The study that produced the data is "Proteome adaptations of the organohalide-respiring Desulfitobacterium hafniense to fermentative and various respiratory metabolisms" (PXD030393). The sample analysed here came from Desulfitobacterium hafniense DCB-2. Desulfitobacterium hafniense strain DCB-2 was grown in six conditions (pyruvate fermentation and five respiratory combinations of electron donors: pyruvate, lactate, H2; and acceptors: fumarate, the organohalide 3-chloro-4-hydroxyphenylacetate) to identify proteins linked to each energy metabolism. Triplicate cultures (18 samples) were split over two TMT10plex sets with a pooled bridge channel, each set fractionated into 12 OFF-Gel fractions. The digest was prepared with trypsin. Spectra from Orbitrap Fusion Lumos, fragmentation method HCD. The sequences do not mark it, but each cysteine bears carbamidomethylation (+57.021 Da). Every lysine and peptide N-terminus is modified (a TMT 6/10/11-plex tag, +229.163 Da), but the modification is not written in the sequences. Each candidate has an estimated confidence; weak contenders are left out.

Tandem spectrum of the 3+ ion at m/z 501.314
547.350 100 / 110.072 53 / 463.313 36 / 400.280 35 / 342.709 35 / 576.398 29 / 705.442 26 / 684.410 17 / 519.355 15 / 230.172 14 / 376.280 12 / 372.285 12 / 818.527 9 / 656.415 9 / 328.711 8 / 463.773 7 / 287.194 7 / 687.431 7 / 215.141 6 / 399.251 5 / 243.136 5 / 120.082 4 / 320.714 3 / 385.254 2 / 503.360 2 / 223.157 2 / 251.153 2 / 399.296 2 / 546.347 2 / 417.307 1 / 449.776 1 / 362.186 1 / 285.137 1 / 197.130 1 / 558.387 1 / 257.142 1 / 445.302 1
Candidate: GIFHLELSK
Reliability: confident
PTMs: only the fixed ones; Calculated monoisotopic mass: 1500.9070 Da; Share of listed intensity explained: 95%; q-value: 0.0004; Source protein: Dipeptidase (Dhaf_2770, B8FX75); Protein positions: 187-195; Order taken from the database: none
Explained peaks: {"376.280": "y1 +K", "463.313": "y2 +S", "576.398": "y3 +L", "705.442": "y4 +E", "818.527": "y5 +L", "287.194": "b1 +G", "400.280": "b2 +I", "547.350": "b3 +F", "684.410": "b4 +H", "342.709": "b4^2+", "399.251": "b5^2+ +L", "463.773": "b6^2+ +E", "445.302": "y2-H2O", "223.157": "y2-H2O^2+", "558.387": "y3-H2O", "687.431": "y4-H2O", "372.285": "a2", "519.355": "a3", "656.415": "a4", "215.141": "internal LE-CO", "243.136": "internal LE", "251.153": "internal HL", "257.142": "internal FH-CO", "285.137": "internal FH", "110.072": "imm H", "120.082": "imm F", "230.172": "cleaved tag"}